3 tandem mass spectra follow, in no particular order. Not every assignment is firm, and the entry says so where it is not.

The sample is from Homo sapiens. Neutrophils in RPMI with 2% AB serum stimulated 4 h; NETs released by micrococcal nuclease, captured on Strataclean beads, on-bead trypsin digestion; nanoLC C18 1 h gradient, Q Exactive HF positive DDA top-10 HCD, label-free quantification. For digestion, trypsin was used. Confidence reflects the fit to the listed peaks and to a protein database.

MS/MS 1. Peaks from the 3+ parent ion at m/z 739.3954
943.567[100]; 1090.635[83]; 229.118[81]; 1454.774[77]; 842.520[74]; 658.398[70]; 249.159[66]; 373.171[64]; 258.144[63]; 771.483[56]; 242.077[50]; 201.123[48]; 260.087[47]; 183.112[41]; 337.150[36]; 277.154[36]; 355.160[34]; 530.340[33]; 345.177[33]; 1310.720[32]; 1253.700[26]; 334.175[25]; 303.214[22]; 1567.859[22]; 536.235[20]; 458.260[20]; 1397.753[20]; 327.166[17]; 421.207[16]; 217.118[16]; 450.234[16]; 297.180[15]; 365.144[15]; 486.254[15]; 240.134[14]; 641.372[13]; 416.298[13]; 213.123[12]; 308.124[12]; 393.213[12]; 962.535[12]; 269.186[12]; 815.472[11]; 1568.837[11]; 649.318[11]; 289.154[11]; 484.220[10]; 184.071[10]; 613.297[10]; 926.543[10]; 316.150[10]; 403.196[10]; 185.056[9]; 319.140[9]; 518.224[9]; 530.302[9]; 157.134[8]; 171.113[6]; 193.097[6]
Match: IDSGLYLGSGYFTAIQNLRK (99%)
Neutral mass: 2215.164 Da
Marked peaks: int. GL at 171.113; a2 at 201.123; b2 at 229.118; int. SGL-H2O at 240.134; int. DSG-H2O at 242.077; int. LY-CO at 249.159; int. SGL at 258.144; int. DSG at 260.087; int. LY at 277.154; y2 at 303.214; int. SGY at 308.124; b3 at 316.150; int. GLY at 334.175; a4 at 345.177; b4-H2O at 355.160; int. GSGY at 365.144; b4 at 373.171; y3 at 416.298; int. SGLY at 421.207; a5 at 458.260; b5 at 486.254; y4 at 530.340; y5-NH3 at 641.372; b6 at 649.318; y5 at 658.398; y6 at 771.483; y7 at 842.520; y8-NH3 at 926.543; y8 at 943.567; y9 at 1090.635; y10 at 1253.700; y11 at 1310.720; y12 at 1397.753; y13 at 1454.774; y14 at 1567.859

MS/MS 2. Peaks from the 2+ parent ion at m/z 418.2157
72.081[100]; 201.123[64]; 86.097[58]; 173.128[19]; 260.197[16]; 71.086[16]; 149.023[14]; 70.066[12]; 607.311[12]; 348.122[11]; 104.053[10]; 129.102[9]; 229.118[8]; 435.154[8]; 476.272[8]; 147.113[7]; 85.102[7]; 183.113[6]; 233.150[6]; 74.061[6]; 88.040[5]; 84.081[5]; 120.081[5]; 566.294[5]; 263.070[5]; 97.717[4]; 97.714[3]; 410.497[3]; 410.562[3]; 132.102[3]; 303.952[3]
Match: DLMTDLK (60%); alternatively something else (40%)
Neutral mass: 834.417 Da
Marked peaks: imm. T at 74.061; imm. K-NH3 at 84.081; imm. L/I at 86.097; a1 at 88.040; imm. M at 104.053; y1-H2O at 129.102; y1 at 147.113; a2 at 201.123; b2 at 229.118; y2 at 260.197; int. MTD at 348.122; y4 at 476.272; y5 at 607.311

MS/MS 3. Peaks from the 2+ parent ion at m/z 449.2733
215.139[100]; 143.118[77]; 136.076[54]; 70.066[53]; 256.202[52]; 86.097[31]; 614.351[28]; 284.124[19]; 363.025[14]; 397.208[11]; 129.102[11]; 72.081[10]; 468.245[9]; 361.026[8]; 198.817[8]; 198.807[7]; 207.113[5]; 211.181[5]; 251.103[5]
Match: no reliable match
Neutral mass: 896.532 Da